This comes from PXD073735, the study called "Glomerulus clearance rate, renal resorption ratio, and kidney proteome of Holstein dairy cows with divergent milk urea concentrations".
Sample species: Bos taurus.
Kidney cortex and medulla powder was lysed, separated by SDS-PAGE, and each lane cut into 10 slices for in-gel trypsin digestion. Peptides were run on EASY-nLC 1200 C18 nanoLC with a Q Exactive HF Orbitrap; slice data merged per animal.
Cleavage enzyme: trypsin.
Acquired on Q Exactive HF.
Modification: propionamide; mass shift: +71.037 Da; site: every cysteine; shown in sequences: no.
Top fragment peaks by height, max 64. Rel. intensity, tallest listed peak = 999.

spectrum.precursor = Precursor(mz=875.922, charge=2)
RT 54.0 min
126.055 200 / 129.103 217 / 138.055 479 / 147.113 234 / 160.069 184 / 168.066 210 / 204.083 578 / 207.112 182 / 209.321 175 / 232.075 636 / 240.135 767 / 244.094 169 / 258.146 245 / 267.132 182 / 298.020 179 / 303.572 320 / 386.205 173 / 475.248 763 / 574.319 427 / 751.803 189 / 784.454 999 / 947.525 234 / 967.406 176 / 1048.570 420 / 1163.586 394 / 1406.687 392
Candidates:
- GCLDQDTYPLVAEQK	almost certain
PTMs: only the fixed ones
Formula: C75H119N19O27S
Share of listed intensity explained: 64%
Bonds covered: 9 of 14
Species: Bos taurus
Observed mass: 1749.829 Da
Residues whose order the peaks leave open: G1-C2, D4-Q5, P9-L10, A12-Q14
Identified fragments: 129.103 is y1-18 | 147.113 is y1 | 204.083 is a2 | 232.075 is b2 | 244.094 is DQ internal | 258.146 is y2-17 | 386.205 is y3-18 | 475.248 is y4 | 574.319 is y5 | 784.454 is y7 | 947.525 is y8 | 1048.570 is y9 | 1163.586 is y10 | 1406.687 is y12